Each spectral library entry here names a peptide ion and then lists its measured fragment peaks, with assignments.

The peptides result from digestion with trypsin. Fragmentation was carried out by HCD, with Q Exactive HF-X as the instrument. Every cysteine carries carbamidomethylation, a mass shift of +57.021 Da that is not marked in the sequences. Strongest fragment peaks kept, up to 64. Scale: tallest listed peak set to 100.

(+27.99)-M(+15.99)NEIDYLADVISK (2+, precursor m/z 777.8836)
Peak: 113.0619 / 7, Peak: 120.0827 / 16, Peak: 129.1044 / 7 = y(1)-H2O, Peak: 130.0886 / 6 = y(1)-NH3, Peak: 131.0729 / 9, Peak: 133.0881 / 100, Peak: 136.0772 / 10 = Imm-Y, Peak: 147.1149 / 11 = y(1)
Peak: 155.0721 / 6, Peak: 175.0560 / 11, Peak: 176.0403 / 13 = b(1), Peak: 177.1145 / 18, Peak: 185.1675 / 6, Peak: 193.0679 / 36, Peak: 217.1398 / 10, Peak: 219.0843 / 48
Peak: 226.0849 / 6 = b(2)-CH4SO, Peak: 234.1485 / 23 = y(2), Peak: 244.0953 / 13, Peak: 244.1689 / 7, Peak: 247.1124 / 7, Peak: 263.1111 / 66, Peak: 265.1222 / 10, Peak: 272.0732 / 11 = b(2)-H2O
Peak: 290.0844 / 27 = b(2), Peak: 300.1594 / 13 = internal LAD, Peak: 300.9364 / 25, Peak: 307.1378 / 56, Peak: 347.2337 / 16 = y(3), Peak: 351.1642 / 38, Peak: 355.1288 / 6 = b(3)-CH4SO, Peak: 391.1347 / 7 = a(3)
Peak: 395.1908 / 44, Peak: 401.1194 / 24 = b(3)-H2O, Peak: 402.1078 / 9 = b(3)-NH3, Peak: 419.1301 / 54 = b(3), Peak: 419.6514 / 6, Peak: 420.1268 / 7, Peak: 439.2184 / 37, Peak: 446.3038 / 7 = y(4)
Peak: 474.2577 / 7, Peak: 483.2422 / 30, Peak: 527.2690 / 12, Peak: 532.2123 / 12 = b(4), Peak: 561.3308 / 8 = y(5), Peak: 591.3890 / 9, Peak: 632.3728 / 19 = y(6), Peak: 647.2417 / 7 = b(5)
Peak: 677.3130 / 9, Peak: 704.4776 / 10, Peak: 745.4493 / 17 = y(7), Peak: 908.5181 / 15 = y(8), Peak: 1023.5475 / 37 = y(9), Peak: 1086.6334 / 11, Peak: 1136.6357 / 24 = y(10), Peak: 1137.6227 / 11
Peak: 1157.6252 / 11, Peak: 1201.6649 / 8, Peak: 1245.6694 / 13, Peak: 1289.7013 / 12, Peak: 1333.7578 / 21, Peak: 1334.7158 / 9, Peak: 1377.7638 / 16, Peak: 1421.8071 / 6
How sure: 90%